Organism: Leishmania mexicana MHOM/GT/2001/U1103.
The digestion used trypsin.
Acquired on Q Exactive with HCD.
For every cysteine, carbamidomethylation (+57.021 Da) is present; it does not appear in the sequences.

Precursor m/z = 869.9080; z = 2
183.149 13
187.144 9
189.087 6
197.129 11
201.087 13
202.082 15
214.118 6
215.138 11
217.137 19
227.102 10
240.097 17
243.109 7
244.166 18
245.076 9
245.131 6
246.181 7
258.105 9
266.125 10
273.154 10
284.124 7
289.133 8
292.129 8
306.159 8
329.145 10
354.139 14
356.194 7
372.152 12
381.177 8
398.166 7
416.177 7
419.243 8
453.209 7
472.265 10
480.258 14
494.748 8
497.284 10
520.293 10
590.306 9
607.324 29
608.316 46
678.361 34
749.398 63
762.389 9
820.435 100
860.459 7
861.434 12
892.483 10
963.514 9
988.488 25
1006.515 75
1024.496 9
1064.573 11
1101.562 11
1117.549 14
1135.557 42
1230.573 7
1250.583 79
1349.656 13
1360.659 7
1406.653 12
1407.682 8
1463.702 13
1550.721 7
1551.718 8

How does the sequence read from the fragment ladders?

The precursor m/z of 869.9080 at charge 2+ translates to a neutral mass of 1737.801 Da.

y ions: C-terminus first, starting mass water plus a proton (19.018):
y2 306.159: +287.141 = a gap consistent with M + R, or T + W
y3 419.243: +113.084 = L/I
y4 520.293: +101.050 = T
y5 607.324: +87.031 = S
y6 678.361: +71.037 = A
y7 749.398: +71.037 = A
y8 820.435: +71.037 = A
y9 1006.515: +186.080 = W
y10 1135.557: +129.042 = E
y11 1250.583: +115.026 = D
y12 1349.656: +99.073 = V
y 1463.702: +114.046 = possibly N, or G + G
y 1550.721: +87.019 = S
Whole peptide (MH+) minus the last y ion: 188.09 = a gap consistent with S + T

Together the steps give [gap 188.09]S[gap 114.046]VDEWAAASTL[gap 287.141], with each open stretch written as its mass. Each L may be isoleucine.

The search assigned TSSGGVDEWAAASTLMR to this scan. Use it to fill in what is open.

188.09 = TS (calculated 188.080)
114.046 = GG (calculated 114.043)
287.141 = MR (calculated 287.142)
The peptide's calculated mass is 1737.799 Da.

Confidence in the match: 99%
Ions assigned:
- y2, 306.159
- y3, 419.243
- y4, 520.293
- y5, 607.324
- y6, 678.361
- y7, 749.398
- y8, 820.435
- y9, 1006.515
- y10, 1135.557
- y11, 1250.583
- y12, 1349.656
- y14, 1463.702
- y15, 1550.721
- b2, 189.087
- y2-NH3, 289.133
- y10-H2O, 1117.549
- b3-H2O, 258.105
- b5-H2O, 372.152
- int(TL-CO), 187.144
- int(TL-H2O), 197.129
- int(SGG), 202.082
- int(GGV), 214.118
- int(TL), 215.138
- int(LM-CO), 217.137
- int(DE), 245.076
- int(LM), 245.131
- int(GGVD), 329.145
- y15 isotope, 1551.718